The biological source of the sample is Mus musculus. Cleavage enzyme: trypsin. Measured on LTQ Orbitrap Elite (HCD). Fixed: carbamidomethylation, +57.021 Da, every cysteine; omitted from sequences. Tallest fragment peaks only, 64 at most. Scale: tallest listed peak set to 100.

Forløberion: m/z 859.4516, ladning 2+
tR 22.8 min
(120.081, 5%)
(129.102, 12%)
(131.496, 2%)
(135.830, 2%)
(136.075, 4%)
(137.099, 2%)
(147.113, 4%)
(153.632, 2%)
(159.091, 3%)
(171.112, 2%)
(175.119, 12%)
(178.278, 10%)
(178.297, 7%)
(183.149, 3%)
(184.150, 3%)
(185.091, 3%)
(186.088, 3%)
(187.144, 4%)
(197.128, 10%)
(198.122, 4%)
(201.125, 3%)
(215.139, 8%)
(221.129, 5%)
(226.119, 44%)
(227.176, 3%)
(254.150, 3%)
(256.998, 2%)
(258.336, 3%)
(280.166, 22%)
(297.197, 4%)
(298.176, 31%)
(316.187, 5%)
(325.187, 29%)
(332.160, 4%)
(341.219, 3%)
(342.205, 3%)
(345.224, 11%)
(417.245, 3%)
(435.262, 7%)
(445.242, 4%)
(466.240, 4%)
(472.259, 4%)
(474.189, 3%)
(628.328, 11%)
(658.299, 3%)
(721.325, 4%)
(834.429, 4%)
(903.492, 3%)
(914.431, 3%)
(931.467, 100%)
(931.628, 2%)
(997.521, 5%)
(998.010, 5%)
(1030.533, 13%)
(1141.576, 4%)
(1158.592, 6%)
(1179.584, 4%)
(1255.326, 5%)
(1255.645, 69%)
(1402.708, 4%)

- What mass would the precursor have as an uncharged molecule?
  The neutral mass is 1716.889 Da, from (m/z − 1.00728) × 2.

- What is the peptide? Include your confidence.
  ITTFPQVPITCDAVR
Estimated probability: 0.99

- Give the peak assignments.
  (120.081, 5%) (Imm-F)
(129.102, 12%) (unassigned)
(131.496, 2%) (unassigned)
(135.830, 2%) (unassigned)
(136.075, 4%) (unassigned)
(137.099, 2%) (unassigned)
(147.113, 4%) (unassigned)
(153.632, 2%) (unassigned)
(159.091, 3%) (unassigned)
(171.112, 2%) (internal AV)
(175.119, 12%) (y1)
(178.278, 10%) (unassigned)
(178.297, 7%) (unassigned)
(183.149, 3%) (unassigned)
(184.150, 3%) (unassigned)
(185.091, 3%) (unassigned)
(186.088, 3%) (unassigned)
(187.144, 4%) (a2)
(197.128, 10%) (b2-H2O)
(198.122, 4%) (internal PQ-CO)
(201.125, 3%) (unassigned)
(215.139, 8%) (b2)
(221.129, 5%) (unassigned)
(226.119, 44%) (internal PQ)
(227.176, 3%) (unassigned)
(254.150, 3%) (unassigned)
(256.998, 2%) (unassigned)
(258.336, 3%) (unassigned)
(280.166, 22%) (unassigned)
(297.197, 4%) (unassigned)
(298.176, 31%) (b3-H2O)
(316.187, 5%) (b3)
(325.187, 29%) (internal PQV)
(332.160, 4%) (unassigned)
(341.219, 3%) (unassigned)
(342.205, 3%) (unassigned)
(345.224, 11%) (y3)
(417.245, 3%) (unassigned)
(435.262, 7%) (unassigned)
(445.242, 4%) (b4-H2O)
(466.240, 4%) (y8(2+))
(472.259, 4%) (internal FPQV)
(474.189, 3%) (unassigned)
(628.328, 11%) (y11(2+))
(658.299, 3%) (unassigned)
(721.325, 4%) (y6)
(834.429, 4%) (unassigned)
(903.492, 3%) (unassigned)
(914.431, 3%) (y8-NH3)
(931.467, 100%) (y8)
(931.628, 2%) (unassigned)
(997.521, 5%) (unassigned)
(998.010, 5%) (unassigned)
(1030.533, 13%) (y9)
(1141.576, 4%) (y10-NH3)
(1158.592, 6%) (y10)
(1179.584, 4%) (unassigned)
(1255.326, 5%) (unassigned)
(1255.645, 69%) (y11)
(1402.708, 4%) (y12)

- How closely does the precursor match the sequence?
  m/z calculated: 859.4507. Resulting error: +1.0 ppm.